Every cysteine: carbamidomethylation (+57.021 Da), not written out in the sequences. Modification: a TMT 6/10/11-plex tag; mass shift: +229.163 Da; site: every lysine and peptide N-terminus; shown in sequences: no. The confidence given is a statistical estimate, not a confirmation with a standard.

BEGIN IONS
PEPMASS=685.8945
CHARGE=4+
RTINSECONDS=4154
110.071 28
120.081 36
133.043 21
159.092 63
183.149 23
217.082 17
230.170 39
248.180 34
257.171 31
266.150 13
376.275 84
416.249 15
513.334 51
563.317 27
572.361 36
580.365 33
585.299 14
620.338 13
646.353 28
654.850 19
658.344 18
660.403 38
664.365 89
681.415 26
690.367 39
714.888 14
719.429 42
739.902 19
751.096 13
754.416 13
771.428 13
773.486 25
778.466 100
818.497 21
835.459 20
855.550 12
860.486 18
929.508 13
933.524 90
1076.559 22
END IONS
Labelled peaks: y1 +K 376.275 | imm. H 110.071 | imm. F 120.081 | cleaved tag 230.170
Matches:
1. VVGFHVLGPNAGEVTQGFAAALK - 60%
Probably mixed in: TIQFVDWCPTGFK (3+, m/z 686.37): b3 572.361 | y3 580.365 | y4 681.415 | b4 719.429 | y5 778.466 | b5 818.497 | b6 933.524

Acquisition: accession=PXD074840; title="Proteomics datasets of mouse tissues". The sample was prepared from Mus musculus. Experimental condition: strain: C57BL/6N; sex: male and female mixed in TMT set. Peptides were generated by digestion with trypsin. Run on Orbitrap Exploris 240, fragmented with HCD.